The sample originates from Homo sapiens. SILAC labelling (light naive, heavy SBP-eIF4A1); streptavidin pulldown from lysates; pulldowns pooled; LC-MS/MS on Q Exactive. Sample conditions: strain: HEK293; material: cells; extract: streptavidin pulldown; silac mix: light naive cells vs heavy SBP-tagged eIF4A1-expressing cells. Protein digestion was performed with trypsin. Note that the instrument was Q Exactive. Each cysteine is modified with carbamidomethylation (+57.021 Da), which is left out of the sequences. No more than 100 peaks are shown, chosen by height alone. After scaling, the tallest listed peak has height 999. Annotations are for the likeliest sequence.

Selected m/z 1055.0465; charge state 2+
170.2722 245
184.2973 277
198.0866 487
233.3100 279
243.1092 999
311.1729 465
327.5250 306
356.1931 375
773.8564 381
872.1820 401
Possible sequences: no confident match
Neutral mass: 2108.078 Da